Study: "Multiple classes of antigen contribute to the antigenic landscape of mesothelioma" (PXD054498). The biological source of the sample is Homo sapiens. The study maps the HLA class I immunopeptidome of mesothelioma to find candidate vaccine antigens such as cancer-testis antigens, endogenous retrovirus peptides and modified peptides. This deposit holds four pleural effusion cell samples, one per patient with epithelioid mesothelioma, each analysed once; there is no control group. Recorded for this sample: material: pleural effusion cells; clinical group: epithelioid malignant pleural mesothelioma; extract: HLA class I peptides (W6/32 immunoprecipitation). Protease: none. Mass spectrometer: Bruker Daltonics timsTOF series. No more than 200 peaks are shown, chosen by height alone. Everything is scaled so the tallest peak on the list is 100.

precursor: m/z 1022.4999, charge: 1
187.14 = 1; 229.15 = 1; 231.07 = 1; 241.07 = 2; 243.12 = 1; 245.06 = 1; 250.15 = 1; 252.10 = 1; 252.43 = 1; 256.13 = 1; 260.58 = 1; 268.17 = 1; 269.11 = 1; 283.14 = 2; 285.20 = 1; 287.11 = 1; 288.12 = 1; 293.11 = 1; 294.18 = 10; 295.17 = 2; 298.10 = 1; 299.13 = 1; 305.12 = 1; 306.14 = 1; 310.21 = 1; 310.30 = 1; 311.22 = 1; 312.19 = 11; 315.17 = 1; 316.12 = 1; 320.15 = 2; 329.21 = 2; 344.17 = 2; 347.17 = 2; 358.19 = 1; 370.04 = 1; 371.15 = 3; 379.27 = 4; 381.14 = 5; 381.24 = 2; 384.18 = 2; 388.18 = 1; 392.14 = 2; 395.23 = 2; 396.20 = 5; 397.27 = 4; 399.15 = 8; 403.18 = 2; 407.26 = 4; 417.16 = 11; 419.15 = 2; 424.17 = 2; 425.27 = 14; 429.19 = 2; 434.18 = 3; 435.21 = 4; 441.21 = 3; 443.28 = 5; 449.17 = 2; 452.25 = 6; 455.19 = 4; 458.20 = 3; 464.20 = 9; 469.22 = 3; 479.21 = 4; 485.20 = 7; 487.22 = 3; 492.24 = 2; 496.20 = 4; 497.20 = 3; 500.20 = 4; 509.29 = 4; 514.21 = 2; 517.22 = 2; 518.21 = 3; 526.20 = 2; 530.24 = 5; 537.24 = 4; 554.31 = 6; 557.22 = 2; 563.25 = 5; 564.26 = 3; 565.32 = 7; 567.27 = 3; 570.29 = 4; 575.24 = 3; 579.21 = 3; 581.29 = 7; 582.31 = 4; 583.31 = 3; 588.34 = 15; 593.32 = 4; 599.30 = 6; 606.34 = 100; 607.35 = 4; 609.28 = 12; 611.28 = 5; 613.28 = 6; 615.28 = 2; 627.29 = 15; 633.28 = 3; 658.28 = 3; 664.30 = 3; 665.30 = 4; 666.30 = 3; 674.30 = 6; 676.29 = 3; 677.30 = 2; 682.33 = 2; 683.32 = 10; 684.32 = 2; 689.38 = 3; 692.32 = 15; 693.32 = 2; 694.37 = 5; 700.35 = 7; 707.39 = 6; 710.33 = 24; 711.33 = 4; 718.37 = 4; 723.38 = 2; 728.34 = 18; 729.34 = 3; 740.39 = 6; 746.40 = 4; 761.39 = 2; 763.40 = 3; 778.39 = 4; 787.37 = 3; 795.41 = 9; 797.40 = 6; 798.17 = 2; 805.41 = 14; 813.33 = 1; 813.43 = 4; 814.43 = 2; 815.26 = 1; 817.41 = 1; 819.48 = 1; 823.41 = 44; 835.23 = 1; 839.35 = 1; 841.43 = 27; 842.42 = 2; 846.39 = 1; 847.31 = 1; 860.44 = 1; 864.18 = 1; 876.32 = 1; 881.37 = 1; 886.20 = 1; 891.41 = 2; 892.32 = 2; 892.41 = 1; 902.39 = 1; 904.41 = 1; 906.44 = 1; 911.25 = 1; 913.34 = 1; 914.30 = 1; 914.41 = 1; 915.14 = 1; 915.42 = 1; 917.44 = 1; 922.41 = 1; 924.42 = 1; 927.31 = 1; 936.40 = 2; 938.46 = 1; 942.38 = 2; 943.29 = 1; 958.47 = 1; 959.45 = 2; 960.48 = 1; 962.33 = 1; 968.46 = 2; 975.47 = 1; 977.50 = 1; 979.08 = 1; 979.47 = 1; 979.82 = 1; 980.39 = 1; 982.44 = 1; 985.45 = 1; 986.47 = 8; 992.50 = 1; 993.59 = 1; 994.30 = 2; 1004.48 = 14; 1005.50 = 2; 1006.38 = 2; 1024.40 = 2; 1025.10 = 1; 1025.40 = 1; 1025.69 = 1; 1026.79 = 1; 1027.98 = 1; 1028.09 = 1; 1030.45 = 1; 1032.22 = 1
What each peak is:
GTP internal	256.13
EGT internal	288.12
TPL-H2O internal	294.18
y2	295.17
TPL internal	312.19
b3	316.12
y3	396.20
b4-H2O	399.15
b4	417.16
PLTL internal	425.27
b5-H2O	496.20
y4	509.29
b5	514.21
y5-H2O	588.34
a6	599.30
y5	606.34
y5+i	607.35
b6-H2O	609.28
b6	627.29
y6-H2O	689.38
a7	700.35
y6	707.39
b7-H2O	710.33
b7-H2O+i	711.33
b7	728.34
b7+i	729.34
y7-H2O	746.40
a8	813.43
a8+i	814.43
b8-H2O	823.41
b8	841.43
b8+i	842.42
parent-H2O	1004.48
parent-H2O+i	1005.50
Match: EEGTPLTLY (very high, 99%)
Calculated monoisotopic mass: 1021.4968 Da | Bond coverage: 6 of 8 | Taxon: Homo sapiens | Residues the ladder does not order: E1-G3